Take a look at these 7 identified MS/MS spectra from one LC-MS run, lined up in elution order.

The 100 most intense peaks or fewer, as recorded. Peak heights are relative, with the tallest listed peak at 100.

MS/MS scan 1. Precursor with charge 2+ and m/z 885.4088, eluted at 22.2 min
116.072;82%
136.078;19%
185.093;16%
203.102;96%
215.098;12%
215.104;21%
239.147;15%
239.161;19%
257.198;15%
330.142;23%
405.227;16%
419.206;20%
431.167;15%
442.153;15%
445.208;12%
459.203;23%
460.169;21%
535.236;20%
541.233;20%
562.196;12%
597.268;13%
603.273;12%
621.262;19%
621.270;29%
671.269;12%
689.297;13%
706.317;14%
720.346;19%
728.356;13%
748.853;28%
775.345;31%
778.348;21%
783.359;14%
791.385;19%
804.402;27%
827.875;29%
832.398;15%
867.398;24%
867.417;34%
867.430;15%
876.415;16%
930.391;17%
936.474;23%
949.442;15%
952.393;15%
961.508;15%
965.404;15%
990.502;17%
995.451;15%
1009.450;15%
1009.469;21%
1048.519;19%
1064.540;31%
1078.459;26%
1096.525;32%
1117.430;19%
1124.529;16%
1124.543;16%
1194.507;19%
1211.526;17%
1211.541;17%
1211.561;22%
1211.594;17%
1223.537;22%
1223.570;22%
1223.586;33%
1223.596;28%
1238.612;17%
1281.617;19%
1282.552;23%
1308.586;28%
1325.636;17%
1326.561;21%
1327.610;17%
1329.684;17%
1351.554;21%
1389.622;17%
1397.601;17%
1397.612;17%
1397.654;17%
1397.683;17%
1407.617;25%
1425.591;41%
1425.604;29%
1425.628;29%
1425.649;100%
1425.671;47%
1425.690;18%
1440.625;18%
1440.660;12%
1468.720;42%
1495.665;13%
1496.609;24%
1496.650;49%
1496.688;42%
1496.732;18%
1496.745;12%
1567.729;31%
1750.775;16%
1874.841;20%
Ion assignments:
y1 116.072
y2 203.102
y9 965.404
y10 1064.540
y11 1211.561
y13 1440.660
y14++ 778.348
b2 215.104
b3 330.142
b4 431.167
b6 706.317
b8 961.508
b10 1223.570
b12 1425.628
b13 1496.650
b13++ 748.853
b14 1567.729
b15++ 827.875
y2-H2O 185.093
y11-NH3 1194.507
y11-H2O++ 597.268
b5-H2O 541.233
b6-NH3 689.297
b10-H2O++ 603.273
b12-H2O 1407.617
b14-H2O++ 775.345
a12 1397.654
prec-H2O++ 876.415
int RFD 419.206
int DDTQ 460.169
First choice: VDDTQFVRFDSDAASP (almost certain, 99%)
Chemical formula: C76H112N20O29
Calculated monoisotopic mass: 1768.7904 Da
Precursor neutral mass: 1768.803 Da
Order taken from the database: V1-D2, F9-D10, S11-D12

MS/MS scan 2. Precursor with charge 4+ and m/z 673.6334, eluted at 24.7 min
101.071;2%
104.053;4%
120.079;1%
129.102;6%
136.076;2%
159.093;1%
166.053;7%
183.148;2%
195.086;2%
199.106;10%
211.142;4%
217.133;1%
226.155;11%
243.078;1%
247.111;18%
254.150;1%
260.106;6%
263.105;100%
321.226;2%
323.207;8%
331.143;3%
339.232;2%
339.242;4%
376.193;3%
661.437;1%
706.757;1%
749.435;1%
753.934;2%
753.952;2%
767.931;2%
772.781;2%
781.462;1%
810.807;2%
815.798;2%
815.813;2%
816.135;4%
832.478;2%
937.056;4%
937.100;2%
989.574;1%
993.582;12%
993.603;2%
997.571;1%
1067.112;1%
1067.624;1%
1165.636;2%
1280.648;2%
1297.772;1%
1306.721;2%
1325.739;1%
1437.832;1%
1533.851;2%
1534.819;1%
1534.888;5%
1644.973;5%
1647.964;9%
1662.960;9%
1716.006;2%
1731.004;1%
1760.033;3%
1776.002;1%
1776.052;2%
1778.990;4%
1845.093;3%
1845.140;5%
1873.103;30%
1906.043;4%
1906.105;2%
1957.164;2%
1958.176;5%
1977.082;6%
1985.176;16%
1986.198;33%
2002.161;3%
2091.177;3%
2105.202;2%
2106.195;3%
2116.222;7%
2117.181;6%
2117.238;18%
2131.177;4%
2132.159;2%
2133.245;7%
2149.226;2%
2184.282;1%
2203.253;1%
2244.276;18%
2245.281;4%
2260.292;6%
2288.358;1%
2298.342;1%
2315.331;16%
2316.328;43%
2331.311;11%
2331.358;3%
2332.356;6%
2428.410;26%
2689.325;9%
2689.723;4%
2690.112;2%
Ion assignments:
y1 166.053
y2 263.105
y3 376.193
b2 211.142
b3 339.242
b6 661.437
b14++ 781.462
b15 1662.960
b16 1760.033
b17 1873.103
b17++ 937.056
b18 1986.198
b18++ 993.582
b19 2117.238
b21 2316.328
b21+++ 772.781
y2-CH4SO 199.106
b3-H2O 321.226
b15-H2O 1644.973
b21-H2O 2298.342
a2 183.148
a17 1845.093
a18 1958.176
a21 2288.358
int PK 226.155
int MQ 260.106
int PKP 323.207
int MQA 331.143
imm Q 101.071
imm M 104.053
First choice: LPKPPKPVSKMRMATPLLMQALPM(+15.99) (highly likely, 95%)
Chemical formula: C121H211N31O29S4
Calculated monoisotopic mass: 2690.4872 Da
Species: Homo sapiens
Precursor neutral mass: 2690.504 Da
Order taken from the database: L1-P2, P4-K6, P7-A14, Q20-A21

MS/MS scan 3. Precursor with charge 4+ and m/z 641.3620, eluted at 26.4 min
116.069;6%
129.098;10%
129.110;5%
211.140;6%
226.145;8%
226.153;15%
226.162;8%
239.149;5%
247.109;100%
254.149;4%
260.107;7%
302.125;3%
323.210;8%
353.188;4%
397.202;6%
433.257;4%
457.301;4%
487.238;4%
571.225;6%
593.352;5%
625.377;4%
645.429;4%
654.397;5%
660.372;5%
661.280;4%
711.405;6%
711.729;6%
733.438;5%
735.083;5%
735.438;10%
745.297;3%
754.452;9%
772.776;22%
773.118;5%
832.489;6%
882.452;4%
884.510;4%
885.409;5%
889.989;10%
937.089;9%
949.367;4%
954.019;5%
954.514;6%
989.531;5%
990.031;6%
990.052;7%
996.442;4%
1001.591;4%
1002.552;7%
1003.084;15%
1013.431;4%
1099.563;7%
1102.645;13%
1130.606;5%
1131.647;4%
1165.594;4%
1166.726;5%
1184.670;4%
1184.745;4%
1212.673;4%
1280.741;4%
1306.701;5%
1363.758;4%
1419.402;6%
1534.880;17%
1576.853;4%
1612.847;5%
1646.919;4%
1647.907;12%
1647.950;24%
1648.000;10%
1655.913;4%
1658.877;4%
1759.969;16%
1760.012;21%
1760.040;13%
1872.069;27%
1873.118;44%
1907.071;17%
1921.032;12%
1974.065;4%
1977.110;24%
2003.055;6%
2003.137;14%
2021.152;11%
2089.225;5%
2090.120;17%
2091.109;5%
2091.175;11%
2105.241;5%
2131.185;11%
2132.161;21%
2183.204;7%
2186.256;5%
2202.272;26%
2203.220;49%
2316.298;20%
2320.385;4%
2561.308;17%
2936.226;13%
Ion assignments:
y2 247.109
b2 226.153
b3 323.210
b6 645.429
b15 1646.919
b16 1760.012
b17 1873.118
b18++ 1002.552
b19 2132.161
b19+++ 711.405
b20 2203.220
b20+++ 735.083
b21 2316.298
b21+++ 772.776
b20-NH3 2186.256
imm R 129.110
b19+++ isotope 711.729
b21+++ isotope 773.118
First choice: PKPPKPVSKMRMATPLLMQALPM (highly likely, 90%)
Chemical formula: C115H200N30O27S4
Calculated monoisotopic mass: 2561.4082 Da
Species: Homo sapiens
Precursor neutral mass: 2561.419 Da
Order taken from the database: P1-K2, P4-P6, V7-P15, P22-M23

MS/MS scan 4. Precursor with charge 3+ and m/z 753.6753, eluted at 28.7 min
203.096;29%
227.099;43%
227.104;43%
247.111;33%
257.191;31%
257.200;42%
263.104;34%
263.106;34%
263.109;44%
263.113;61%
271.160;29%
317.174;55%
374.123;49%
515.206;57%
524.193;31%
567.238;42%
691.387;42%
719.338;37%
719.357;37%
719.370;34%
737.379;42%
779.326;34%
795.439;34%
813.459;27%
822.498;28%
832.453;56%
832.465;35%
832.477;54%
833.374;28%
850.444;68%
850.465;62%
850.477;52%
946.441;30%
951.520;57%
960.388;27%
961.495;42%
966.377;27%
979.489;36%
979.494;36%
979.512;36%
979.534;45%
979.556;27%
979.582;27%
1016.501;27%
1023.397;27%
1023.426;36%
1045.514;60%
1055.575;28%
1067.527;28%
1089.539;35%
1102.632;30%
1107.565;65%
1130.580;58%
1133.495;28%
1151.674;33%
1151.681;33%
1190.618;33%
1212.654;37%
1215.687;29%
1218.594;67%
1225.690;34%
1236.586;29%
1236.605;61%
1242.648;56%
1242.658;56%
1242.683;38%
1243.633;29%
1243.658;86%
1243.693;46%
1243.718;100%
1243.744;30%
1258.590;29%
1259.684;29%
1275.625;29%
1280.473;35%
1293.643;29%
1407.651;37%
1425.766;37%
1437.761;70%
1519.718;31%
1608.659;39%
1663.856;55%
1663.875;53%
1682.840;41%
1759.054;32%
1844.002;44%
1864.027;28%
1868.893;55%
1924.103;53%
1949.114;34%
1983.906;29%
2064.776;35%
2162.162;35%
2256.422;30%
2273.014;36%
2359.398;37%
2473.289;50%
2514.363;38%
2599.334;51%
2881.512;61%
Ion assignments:
y7 966.377
y8 1023.397
y10 1280.473
b2 227.104
b6 737.379
b7 850.465
b8 979.494
b9 1107.565
b10 1236.605
b11 1293.643
b13 1519.718
b14 1682.840
b15 1868.893
b16 1983.906
y3-NH3 374.123
b6-H2O 719.357
b7-H2O 832.453
b8-H2O 961.495
b9-H2O 1089.539
b10-H2O 1218.594
b11-H2O 1275.625
b14-NH3++ 833.374
a8 951.520
First choice: EPRAPWIEQEGPEYWDQE (almost certain, 99%)
Chemical formula: C102H139N25O34
Calculated monoisotopic mass: 2257.9916 Da
Species: Homo sapiens
Precursor neutral mass: 2258.004 Da
Order taken from the database: E1-P2, R3-W6, P12-E13, Q17-E18

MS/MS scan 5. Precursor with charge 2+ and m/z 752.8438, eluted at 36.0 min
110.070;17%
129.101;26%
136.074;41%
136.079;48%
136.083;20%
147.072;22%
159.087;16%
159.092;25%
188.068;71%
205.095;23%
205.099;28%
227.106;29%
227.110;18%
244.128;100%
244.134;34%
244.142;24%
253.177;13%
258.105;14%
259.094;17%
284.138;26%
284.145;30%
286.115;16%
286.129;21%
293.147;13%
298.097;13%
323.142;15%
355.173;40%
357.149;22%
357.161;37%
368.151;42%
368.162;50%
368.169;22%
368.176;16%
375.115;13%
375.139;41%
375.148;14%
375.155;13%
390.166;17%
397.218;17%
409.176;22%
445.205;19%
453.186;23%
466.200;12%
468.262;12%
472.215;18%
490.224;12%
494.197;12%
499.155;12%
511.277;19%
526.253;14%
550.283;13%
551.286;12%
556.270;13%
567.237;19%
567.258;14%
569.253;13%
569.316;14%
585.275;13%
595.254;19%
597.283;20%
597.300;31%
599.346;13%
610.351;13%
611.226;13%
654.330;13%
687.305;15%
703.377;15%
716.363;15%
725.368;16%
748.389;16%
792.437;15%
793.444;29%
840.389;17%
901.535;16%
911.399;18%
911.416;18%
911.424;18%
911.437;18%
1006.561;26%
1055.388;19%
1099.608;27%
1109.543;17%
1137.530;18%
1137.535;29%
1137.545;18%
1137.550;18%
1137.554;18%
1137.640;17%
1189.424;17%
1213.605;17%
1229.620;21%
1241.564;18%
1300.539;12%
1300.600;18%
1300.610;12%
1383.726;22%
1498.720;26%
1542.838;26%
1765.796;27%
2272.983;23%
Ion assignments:
y1 205.099
y2 368.162
b3 355.173
b4 468.262
b5 597.300
b6 725.368
b8 911.424
b10 1137.530
b11 1300.600
a5 569.316
a10 1109.543
imm Y 136.074
imm W 159.092
First choice: APWIEQEGPEYW (highly likely, 90%)
Chemical formula: C72H93N15O21
Calculated monoisotopic mass: 1503.6670 Da
Precursor neutral mass: 1503.673 Da
Order taken from the database: A1-W3, E7-G8, P9-E10

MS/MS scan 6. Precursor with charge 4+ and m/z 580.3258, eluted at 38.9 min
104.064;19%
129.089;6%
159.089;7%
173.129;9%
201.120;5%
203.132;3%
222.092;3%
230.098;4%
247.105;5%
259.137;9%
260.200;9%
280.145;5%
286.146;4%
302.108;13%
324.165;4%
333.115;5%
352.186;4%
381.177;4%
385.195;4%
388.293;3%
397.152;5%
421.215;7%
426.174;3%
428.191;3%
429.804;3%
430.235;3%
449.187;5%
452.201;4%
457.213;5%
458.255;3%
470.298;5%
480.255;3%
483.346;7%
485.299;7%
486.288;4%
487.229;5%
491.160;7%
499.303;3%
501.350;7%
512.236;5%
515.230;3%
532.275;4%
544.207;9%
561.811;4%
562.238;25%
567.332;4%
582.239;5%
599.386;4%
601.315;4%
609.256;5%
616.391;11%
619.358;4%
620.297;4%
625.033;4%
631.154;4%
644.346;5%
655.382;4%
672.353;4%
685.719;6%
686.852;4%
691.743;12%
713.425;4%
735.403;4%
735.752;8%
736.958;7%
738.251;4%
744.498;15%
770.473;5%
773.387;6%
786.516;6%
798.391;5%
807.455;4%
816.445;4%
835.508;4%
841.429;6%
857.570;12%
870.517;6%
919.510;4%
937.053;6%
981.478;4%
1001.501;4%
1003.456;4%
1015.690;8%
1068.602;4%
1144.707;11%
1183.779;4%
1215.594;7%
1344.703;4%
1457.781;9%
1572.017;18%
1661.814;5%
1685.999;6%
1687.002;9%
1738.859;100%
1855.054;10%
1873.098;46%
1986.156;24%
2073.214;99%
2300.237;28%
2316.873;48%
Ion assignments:
y2 260.200
y3 388.293
y5 616.391
y6 744.498
y7 857.570
y9 1015.690
y10 1144.707
y13++ 736.958
y14 1572.017
y14++ 786.516
y15 1687.002
y16 1873.098
y16++ 937.053
y16+++ 625.033
y17 1986.156
y18 2073.214
y18+++ 691.743
y19+++ 735.403
b4 333.115
b18+++ 644.346
y5-NH3 599.386
y15-NH3++ 835.508
y16-H2O 1855.054
b5-H2O 428.191
b13-H2O++ 686.852
int DVKS 430.235
int LKDL 470.298
imm W 159.089
First choice: GGMSIWDVKSLESALKDLKIK (almost certain, 99%)
Chemical formula: C104H176N26O31S
Calculated monoisotopic mass: 2317.2716 Da
Species: Homo sapiens
Precursor neutral mass: 2317.274 Da
Order taken from the database: K9-L11, S13-A14, D17-L18, I20-K21

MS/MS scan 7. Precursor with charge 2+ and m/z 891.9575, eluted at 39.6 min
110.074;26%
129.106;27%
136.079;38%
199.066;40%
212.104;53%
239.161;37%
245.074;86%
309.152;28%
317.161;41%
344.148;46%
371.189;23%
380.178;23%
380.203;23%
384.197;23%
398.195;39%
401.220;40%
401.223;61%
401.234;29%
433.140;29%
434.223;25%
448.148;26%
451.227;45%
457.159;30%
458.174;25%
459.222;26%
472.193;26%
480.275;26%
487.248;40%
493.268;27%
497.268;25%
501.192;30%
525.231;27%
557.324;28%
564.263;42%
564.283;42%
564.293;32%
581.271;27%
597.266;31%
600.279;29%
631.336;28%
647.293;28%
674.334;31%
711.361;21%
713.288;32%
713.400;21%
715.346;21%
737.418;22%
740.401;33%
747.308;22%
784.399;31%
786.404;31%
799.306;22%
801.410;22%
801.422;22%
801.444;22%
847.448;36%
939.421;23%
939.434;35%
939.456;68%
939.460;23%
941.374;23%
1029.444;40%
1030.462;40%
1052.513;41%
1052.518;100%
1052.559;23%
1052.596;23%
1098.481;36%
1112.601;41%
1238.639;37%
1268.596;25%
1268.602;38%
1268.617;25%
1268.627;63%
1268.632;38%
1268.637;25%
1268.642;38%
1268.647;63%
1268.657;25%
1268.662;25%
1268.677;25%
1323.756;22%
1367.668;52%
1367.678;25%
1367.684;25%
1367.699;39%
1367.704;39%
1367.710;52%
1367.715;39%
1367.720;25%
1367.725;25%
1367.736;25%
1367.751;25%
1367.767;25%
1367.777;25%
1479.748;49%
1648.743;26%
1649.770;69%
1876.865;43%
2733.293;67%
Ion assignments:
y3 401.220
y4 564.283
y5 711.361
y7 939.434
y8 1052.518
y10 1268.602
y11 1367.678
b14 1479.748
y3-NH3 384.197
b3-H2O 212.104
b5-H2O 398.195
b6-H2O 497.268
b7-H2O 600.279
imm Y 136.079
First choice: GTASVVCLLNNFYPRE (almost certain, 99%)
Chemical formula: C79H123N21O24S
Calculated monoisotopic mass: 1781.8771 Da
Precursor neutral mass: 1781.900 Da
Order taken from the database: G1-V5, C7-L8, R15-E16

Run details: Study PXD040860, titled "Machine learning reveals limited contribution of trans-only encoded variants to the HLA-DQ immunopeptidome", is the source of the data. Species sampled: Homo sapiens. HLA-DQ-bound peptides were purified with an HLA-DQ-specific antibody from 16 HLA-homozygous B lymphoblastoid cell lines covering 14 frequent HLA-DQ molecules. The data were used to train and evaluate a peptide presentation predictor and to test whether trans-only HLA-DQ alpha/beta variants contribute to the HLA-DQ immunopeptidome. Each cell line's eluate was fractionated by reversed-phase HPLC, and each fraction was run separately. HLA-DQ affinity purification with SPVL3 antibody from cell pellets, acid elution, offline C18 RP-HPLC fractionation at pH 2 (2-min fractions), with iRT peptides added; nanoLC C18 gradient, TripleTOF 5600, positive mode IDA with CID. Conditions of this sample: run type: fraction series; strain: IHW09023; material: HLA-homozygous B lymphoblastoid cells; medium: RPMI with 15% fetal bovine serum and sodium pyruvate; extract: HLA-DQ-bound peptides (SPVL3 antibody affinity eluate); fraction: RP-HPLC fraction 26. The peptides under study were measured in the absence of a protease digestion step. Which instrument? TripleTOF 5600.